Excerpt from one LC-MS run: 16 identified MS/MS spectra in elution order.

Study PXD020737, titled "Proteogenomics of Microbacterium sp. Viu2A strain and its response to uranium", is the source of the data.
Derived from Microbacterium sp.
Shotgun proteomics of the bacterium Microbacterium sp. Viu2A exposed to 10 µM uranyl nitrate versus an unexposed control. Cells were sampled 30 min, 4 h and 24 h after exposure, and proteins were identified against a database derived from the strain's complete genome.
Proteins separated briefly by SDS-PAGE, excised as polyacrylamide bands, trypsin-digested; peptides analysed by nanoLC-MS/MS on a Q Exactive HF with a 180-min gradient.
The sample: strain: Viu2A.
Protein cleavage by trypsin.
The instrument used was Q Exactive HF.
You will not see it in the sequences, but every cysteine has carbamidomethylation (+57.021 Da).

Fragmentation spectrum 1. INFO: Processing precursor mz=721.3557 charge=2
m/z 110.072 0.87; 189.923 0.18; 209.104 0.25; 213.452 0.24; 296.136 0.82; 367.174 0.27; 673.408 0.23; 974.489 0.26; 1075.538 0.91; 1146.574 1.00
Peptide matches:
#1 TGHATADDGQSILR | 0.90
Modifications: none
Monoisotopic mass: 1440.6957 Da
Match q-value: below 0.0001
Neutral mass: 1440.697 Da
Order taken from the database: T1-H3, A6-R14
Fragment assignments:
m/z 110.072: imm H
m/z 209.104: HA internal
m/z 296.136: b3
m/z 367.174: b4
m/z 974.489: y9
m/z 1075.538: y10
m/z 1146.574: y11

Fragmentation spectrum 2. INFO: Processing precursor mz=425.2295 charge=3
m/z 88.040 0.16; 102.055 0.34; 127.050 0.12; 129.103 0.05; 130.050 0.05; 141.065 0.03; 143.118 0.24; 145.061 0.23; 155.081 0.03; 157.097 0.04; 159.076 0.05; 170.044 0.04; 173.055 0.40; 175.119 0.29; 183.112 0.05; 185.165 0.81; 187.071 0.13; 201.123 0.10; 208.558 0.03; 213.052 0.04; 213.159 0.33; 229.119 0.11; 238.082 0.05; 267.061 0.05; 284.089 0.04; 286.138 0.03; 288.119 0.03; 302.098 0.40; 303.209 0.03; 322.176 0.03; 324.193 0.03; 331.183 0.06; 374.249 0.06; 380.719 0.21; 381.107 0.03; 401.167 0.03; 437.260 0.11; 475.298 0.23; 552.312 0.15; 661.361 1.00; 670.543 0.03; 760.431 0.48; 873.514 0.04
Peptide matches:
#1 DGEVLVGETAKR | 0.99
Modifications: none
Monoisotopic mass: 1272.6674 Da
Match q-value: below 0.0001
Neutral mass: 1272.667 Da
Order taken from the database: D1-G2, G7-E8
Fragment assignments:
m/z 88.040: a1
m/z 102.055: imm E
m/z 129.103: VG-28 internal
m/z 145.061: a2
m/z 157.097: VG internal
m/z 159.076: GE-28 internal
m/z 173.055: b2
m/z 175.119: y1
m/z 185.165: VL-28 internal
m/z 187.071: GE internal
m/z 201.123: EV-28 internal
m/z 213.159: VL internal
m/z 229.119: EV internal
m/z 284.089: b3-18
m/z 286.138: GEV internal
m/z 288.119: GET internal
m/z 302.098: b3
m/z 303.209: y2
m/z 322.176: y6-18^2
m/z 331.183: y6^2
m/z 374.249: y3
m/z 380.719: y7^2
m/z 401.167: b4
m/z 437.260: y8^2
m/z 475.298: y4
m/z 661.361: y6
m/z 760.431: y7
m/z 873.514: y8

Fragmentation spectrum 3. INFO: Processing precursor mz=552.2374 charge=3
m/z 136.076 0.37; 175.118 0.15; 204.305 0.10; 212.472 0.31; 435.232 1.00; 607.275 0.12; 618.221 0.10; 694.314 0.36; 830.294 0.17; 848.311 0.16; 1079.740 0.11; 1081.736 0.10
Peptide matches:
#1 YSDHDETLSGDPYR | 0.90
Modifications: none
Monoisotopic mass: 1653.6907 Da
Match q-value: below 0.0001
From protein: 1,4-alpha-glucan branching protein GlgB (glgB, A0ACD4B1G8)
Neutral mass: 1653.690 Da
Order taken from the database: Y1-D5, E6-T7, G10-D11, P12-Y13
Fragment assignments:
m/z 136.076: imm Y
m/z 175.118: y1
m/z 435.232: y3
m/z 607.275: y5
m/z 618.221: b5
m/z 694.314: y6
m/z 830.294: b7-18
m/z 848.311: b7

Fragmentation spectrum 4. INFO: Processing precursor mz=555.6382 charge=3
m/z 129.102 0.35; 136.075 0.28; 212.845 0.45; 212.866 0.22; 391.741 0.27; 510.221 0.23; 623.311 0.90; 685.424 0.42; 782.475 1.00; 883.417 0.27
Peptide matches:
#1 VTGHDIPYPPAKLEK | 0.90
Modifications: none
Monoisotopic mass: 1663.8934 Da
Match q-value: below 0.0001
Neutral mass: 1663.893 Da
Order taken from the database: V1-D5, P7-Y8, P10-K15
Fragment assignments:
m/z 129.102: y1-18
m/z 136.075: imm Y
m/z 391.741: y7^2
m/z 510.221: b5
m/z 623.311: b6
m/z 685.424: y6
m/z 782.475: y7
m/z 883.417: b8

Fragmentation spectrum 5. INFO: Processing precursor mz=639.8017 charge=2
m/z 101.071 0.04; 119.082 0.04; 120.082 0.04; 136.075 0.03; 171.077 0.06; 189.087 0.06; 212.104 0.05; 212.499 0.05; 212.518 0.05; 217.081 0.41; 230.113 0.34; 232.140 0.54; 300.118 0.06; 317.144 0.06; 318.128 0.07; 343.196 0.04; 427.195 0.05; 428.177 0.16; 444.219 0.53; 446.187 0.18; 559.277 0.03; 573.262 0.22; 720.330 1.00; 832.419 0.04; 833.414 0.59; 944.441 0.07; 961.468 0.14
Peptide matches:
#1 TDTQIFEPDGR | 0.99
Modifications: none
Monoisotopic mass: 1277.5888 Da
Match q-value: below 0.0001
Neutral mass: 1277.589 Da
Order taken from the database: T1-D2, P8-D9, G10-R11
Fragment assignments:
m/z 101.071: imm Q
m/z 120.082: imm F
m/z 189.087: a2
m/z 212.104: TQ-18 internal
m/z 217.081: b2
m/z 230.113: TQ internal
m/z 232.140: y2
m/z 300.118: b3-18
m/z 318.128: b3
m/z 343.196: TQI internal
m/z 427.195: y4-17
m/z 428.177: b4-18
m/z 444.219: y4
m/z 446.187: b4
m/z 573.262: y5
m/z 720.330: y6
m/z 833.414: y7
m/z 944.441: y8-17
m/z 961.468: y8

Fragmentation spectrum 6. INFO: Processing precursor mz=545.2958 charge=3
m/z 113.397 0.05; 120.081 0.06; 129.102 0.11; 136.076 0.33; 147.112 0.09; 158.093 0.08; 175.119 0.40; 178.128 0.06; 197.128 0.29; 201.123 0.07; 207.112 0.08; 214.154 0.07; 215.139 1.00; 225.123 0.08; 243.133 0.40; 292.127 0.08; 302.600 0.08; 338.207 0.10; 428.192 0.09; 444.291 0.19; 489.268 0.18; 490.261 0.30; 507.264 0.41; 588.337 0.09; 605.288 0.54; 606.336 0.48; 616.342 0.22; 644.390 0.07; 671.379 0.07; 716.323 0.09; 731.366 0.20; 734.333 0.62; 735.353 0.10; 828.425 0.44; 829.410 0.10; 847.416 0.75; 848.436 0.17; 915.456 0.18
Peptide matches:
#1 HAGAAVVLSPDGDVVAR | 0.99
Modifications: none
Monoisotopic mass: 1632.8584 Da
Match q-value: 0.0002
Neutral mass: 1632.866 Da
Order taken from the database: H1-V6, G12-D13, V14-A16
Fragment assignments:
m/z 158.093: y1-17
m/z 175.119: y1
m/z 444.291: y4
m/z 507.264: b6
m/z 588.337: b7-18
m/z 606.336: b7
m/z 616.342: y6
m/z 731.366: y7
m/z 828.425: y8
m/z 915.456: y9

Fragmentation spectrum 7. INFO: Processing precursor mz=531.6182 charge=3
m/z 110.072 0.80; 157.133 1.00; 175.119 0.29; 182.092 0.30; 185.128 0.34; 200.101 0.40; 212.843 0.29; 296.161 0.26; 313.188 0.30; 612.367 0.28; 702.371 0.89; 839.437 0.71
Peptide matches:
#1 QALAQLEHEGLVER | 0.90
Modifications: none
Monoisotopic mass: 1591.8318 Da
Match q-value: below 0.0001
Neutral mass: 1591.833 Da
Order taken from the database: Q1-A2, A4-E7, E9-E13
Fragment assignments:
m/z 110.072: imm H
m/z 157.133: AL-28 internal
m/z 175.119: y1
m/z 182.092: b2-18
m/z 185.128: AL internal
m/z 200.101: b2
m/z 296.161: b3-17
m/z 313.188: b3
m/z 702.371: y6
m/z 839.437: y7

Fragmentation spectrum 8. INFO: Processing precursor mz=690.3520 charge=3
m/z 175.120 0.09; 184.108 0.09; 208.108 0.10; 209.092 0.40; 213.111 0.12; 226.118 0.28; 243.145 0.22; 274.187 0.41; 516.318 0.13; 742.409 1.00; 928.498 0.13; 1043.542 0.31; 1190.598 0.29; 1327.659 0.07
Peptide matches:
#1 NKNAISNHFDSVPELEVR | 0.90
Modifications: none
Monoisotopic mass: 2068.0338 Da
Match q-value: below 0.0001
Neutral mass: 2068.034 Da
Order taken from the database: N1-K2, N3-H8, S11-V12, P13-E14, L15-E16
Fragment assignments:
m/z 175.120: y1
m/z 226.118: b2-17
m/z 243.145: b2
m/z 274.187: y2
m/z 516.318: y4
m/z 742.409: y6
m/z 928.498: y8
m/z 1043.542: y9
m/z 1190.598: y10
m/z 1327.659: b12

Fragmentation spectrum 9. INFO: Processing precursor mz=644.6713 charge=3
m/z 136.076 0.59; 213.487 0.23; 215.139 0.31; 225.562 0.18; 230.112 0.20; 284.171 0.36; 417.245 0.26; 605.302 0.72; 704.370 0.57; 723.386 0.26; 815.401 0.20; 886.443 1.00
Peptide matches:
#1 GILHTSGGYLTQVAYSHK | 0.90
Modifications: none
Monoisotopic mass: 1930.9901 Da
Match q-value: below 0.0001
Neutral mass: 1930.992 Da
Order taken from the database: G1-Y9, L10-Q12, A14-S16, H17-K18
Fragment assignments:
m/z 136.076: imm Y
m/z 215.139: LT internal
m/z 230.112: TQ internal
m/z 284.171: y2
m/z 605.302: y5
m/z 704.370: y6
m/z 815.401: y7-17
m/z 886.443: b9

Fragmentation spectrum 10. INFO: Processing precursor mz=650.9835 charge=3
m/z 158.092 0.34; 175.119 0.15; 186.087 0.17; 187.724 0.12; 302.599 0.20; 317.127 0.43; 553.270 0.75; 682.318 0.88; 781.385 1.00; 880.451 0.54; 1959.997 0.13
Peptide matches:
#1 NAMVAAVNDGQVVEGGYTR | 0.90
Modifications: none
Monoisotopic mass: 1949.9265 Da
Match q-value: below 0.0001
Neutral mass: 1949.929 Da
Order taken from the database: N1-A2, V4-Q11, G15-T18
Fragment assignments:
m/z 158.092: a2
m/z 175.119: y1
m/z 186.087: b2
m/z 317.127: b3
m/z 553.270: y5
m/z 682.318: y6
m/z 781.385: y7
m/z 880.451: y8

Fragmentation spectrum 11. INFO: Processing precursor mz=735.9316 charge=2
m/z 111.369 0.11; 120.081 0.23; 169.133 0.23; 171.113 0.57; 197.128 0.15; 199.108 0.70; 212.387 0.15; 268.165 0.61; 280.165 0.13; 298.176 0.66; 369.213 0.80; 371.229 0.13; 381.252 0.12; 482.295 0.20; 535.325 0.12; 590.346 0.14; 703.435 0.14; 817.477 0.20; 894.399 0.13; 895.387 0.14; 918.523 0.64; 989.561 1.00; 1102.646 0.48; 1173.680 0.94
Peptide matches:
#1 TPVALATNLTTQLK | 0.99
Modifications: none
Monoisotopic mass: 1469.8453 Da
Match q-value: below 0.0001
From protein: 23S rRNA (Guanosine(2251)-2'-O)-methyltransferase RlmB (rlmB, A0ACD4B478)
Neutral mass: 1469.849 Da
Order taken from the database: T1-P2, T10-K14
Fragment assignments:
m/z 169.133: PV-28 internal
m/z 171.113: a2
m/z 197.128: PV internal
m/z 199.108: b2
m/z 268.165: PVA internal
m/z 280.165: b3-18
m/z 298.176: b3
m/z 369.213: b4
m/z 371.229: y3-17
m/z 381.252: PVAL internal
m/z 482.295: b5
m/z 535.325: b6-18
m/z 590.346: y5
m/z 703.435: y6
m/z 817.477: y7
m/z 918.523: y8
m/z 989.561: y9
m/z 1102.646: y10
m/z 1173.680: y11

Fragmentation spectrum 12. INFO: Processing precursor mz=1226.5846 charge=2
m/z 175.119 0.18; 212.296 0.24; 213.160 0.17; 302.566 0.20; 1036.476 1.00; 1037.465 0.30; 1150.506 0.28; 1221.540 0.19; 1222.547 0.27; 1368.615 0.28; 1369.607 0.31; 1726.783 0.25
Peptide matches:
#1 IVEQGTVDEIFANPQQEYTDR | 0.90
Modifications: none
Monoisotopic mass: 2451.1554 Da
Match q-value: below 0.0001
From protein: ABC transporter ATP-binding protein (NMQ05_11845, A0ACD4B2I8)
Neutral mass: 2451.155 Da
Order taken from the database: I1-V2, E3-I10, P14-D20
Fragment assignments:
m/z 175.119: y1
m/z 213.160: b2
m/z 1036.476: y8
m/z 1150.506: y9
m/z 1221.540: y10
m/z 1222.547: y10 iso1
m/z 1368.615: y11

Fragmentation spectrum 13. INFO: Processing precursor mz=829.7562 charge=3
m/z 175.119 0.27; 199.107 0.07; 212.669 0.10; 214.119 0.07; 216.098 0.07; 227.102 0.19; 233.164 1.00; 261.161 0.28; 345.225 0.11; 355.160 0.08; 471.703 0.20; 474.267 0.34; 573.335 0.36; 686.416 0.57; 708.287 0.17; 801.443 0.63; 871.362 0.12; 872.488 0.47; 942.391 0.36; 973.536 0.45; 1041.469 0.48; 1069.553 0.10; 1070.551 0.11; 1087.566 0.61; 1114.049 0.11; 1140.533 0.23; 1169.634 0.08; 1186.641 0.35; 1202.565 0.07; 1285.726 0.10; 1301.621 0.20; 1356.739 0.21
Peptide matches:
#1 LFPEQTDHYAVVNTADLVEAVR | 0.99
Modifications: none
Monoisotopic mass: 2486.2442 Da
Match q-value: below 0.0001
Neutral mass: 2486.247 Da
Order taken from the database: L1-F2, P3-Y9, A20-V21
Fragment assignments:
m/z 175.119: y1
m/z 199.107: PE-28 internal
m/z 214.119: VN internal
m/z 216.098: NT internal
m/z 227.102: PE internal
m/z 233.164: a2
m/z 261.161: b2
m/z 345.225: y3
m/z 355.160: PEQ internal
m/z 474.267: y4
m/z 573.335: y5
m/z 686.416: y6
m/z 801.443: y7
m/z 872.488: y8
m/z 973.536: y9
m/z 1069.553: y10-18
m/z 1070.551: y10-17
m/z 1087.566: y10
m/z 1114.049: y20^2
m/z 1169.634: y11-17
m/z 1186.641: y11
m/z 1202.565: b10
m/z 1285.726: y12
m/z 1301.621: b11
m/z 1356.739: y13

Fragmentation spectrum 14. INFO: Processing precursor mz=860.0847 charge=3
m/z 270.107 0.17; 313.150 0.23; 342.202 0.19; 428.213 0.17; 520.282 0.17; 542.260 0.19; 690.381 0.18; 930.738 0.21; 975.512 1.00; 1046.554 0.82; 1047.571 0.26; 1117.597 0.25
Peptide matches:
#1 AASPTNPYSEAGVDTAAGDLAVELMK | 0.90
Modifications: none
Monoisotopic mass: 2577.2268 Da
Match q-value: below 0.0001
From protein: Phosphoribosylformylglycinamidine cyclo-ligase (purM, A0AAJ6APH3)
Neutral mass: 2577.232 Da
Order taken from the database: A1-T5, P7-T15, G18-L20, A21-V22, E23-K26
Fragment assignments:
m/z 313.150: PTN internal
m/z 342.202: VEL internal
m/z 428.213: b5
m/z 520.282: y4
m/z 542.260: b6
m/z 690.381: y6
m/z 975.512: y9
m/z 1046.554: y10
m/z 1117.597: y11

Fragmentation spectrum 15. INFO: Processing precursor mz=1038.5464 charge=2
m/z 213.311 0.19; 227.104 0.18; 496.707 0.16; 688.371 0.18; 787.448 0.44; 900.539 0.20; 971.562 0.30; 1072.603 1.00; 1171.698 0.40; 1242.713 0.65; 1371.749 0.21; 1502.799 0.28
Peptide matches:
#1 FLSPEMEAVTALVQSGAVAR | 0.90
Modifications: none
Monoisotopic mass: 2075.0721 Da
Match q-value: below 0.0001
From protein: Histidine ammonia-lyase (hutH, A0AAJ6ANP9)
Neutral mass: 2075.078 Da
Order taken from the database: F1-E5, Q14-R20
Fragment assignments:
m/z 227.104: PE internal
m/z 688.371: y7
m/z 787.448: y8
m/z 900.539: y9
m/z 971.562: y10
m/z 1072.603: y11
m/z 1171.698: y12
m/z 1242.713: y13
m/z 1371.749: y14
m/z 1502.799: y15

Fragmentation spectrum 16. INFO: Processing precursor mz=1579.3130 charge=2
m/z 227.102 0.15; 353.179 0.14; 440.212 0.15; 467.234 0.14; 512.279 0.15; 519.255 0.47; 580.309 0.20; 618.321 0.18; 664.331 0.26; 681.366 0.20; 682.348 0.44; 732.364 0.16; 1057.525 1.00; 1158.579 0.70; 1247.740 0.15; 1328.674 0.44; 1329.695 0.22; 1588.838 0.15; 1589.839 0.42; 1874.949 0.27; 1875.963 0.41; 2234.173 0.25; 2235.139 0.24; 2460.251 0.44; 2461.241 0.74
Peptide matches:
#1 EGLANLTPEPYVGLDLFGITPVENVGWEK | 0.90
Modifications: none
Monoisotopic mass: 3156.6019 Da
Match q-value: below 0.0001
Neutral mass: 3156.611 Da
Order taken from the database: E1-D15, L16-F17, G18-I19, P21-E23, G26-K29
Fragment assignments:
m/z 227.102: PE internal
m/z 353.179: b4-18
m/z 440.212: PVEN internal
m/z 519.255: y4
m/z 580.309: b6-18
m/z 618.321: y5
m/z 682.348: b7-17
m/z 732.364: y6
m/z 1057.525: y9
m/z 1158.579: y10
m/z 1328.674: y12
m/z 1588.838: y14